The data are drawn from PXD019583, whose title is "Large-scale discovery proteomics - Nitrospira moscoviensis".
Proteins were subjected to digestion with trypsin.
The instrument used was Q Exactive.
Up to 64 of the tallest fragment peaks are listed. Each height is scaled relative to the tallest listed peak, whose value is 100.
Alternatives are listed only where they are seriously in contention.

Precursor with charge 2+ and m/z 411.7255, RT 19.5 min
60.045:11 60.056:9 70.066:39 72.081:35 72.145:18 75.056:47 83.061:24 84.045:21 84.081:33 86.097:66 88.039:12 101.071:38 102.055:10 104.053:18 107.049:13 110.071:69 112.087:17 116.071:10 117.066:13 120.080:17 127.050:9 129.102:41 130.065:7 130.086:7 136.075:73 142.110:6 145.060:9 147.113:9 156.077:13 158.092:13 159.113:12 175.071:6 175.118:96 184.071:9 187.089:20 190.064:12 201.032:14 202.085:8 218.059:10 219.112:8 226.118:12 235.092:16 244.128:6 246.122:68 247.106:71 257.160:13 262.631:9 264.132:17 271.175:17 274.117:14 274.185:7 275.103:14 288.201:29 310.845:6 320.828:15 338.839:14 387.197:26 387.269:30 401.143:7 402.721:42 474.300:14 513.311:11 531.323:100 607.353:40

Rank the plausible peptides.
QYGSVIR
Posterior probability: 0.99
Alternative assignments: none

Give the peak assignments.
mz,ion
531.323,y5
175.118,y1
136.075,immonium Y
86.097,immonium L/I
402.721,parent-H2O^2
101.071,a1
72.081,immonium V
387.269,y3
288.201,y2
84.045,immonium Q-NH3
271.175,y2-NH3
264.132,a2
112.087,immonium R-NH3
274.117,b2-H2O
275.103,b2-NH3
474.300,y4
257.160,y5-H2O^2
158.092,y1-NH3
117.066,GS-CO internal
226.118,GSV-H2O internal
60.045,immonium S
513.311,y5-H2O
127.050,GS-H2O internal
145.060,GS internal
244.128,GSV internal

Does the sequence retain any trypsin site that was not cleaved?
None present.

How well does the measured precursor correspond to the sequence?
By calculation the m/z is 411.7271, which means an error of -3.8 ppm.

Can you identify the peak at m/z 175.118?
m/z 175.118 is y1: the last residue (R), charge 1+.